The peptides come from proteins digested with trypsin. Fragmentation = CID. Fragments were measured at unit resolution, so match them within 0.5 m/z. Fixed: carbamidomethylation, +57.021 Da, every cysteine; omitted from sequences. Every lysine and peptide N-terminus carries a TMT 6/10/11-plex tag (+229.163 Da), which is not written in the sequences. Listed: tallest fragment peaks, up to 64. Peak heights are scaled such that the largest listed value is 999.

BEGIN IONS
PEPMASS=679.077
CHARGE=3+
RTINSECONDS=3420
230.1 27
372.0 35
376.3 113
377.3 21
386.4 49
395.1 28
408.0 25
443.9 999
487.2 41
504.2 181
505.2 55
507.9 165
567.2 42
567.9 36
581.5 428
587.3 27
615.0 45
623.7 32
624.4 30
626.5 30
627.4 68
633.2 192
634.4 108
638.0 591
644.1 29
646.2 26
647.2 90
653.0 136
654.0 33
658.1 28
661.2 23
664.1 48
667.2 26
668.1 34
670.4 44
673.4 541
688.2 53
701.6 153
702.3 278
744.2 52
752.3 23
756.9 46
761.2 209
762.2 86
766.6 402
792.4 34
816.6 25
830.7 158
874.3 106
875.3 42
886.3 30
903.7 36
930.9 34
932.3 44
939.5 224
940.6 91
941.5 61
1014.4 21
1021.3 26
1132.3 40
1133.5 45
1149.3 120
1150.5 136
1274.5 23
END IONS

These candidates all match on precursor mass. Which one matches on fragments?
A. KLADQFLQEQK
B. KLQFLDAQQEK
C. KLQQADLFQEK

KLADQFLQEQK (A). Matched b and y ions stand at 20 for A, 10 for B and 7 for C.

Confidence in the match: 0.99
Peak labels:
376.3,y1
377.3,y1 isotope
443.9,b4^2+
487.2,y2-17
504.2,y2
505.2,y2 isotope
507.9,b5^2+
581.5,b6^2+
587.3,b1
633.2,y3
638.0,b7^2+
702.3,b8^2+
744.2,y4-17
761.2,y4
762.2,y4 isotope
766.6,b9^2+
830.7,b10^2+
874.3,y5
875.3,y5 isotope
886.3,b4
1014.4,b5
1021.3,y6
1149.3,y7
1274.5,b7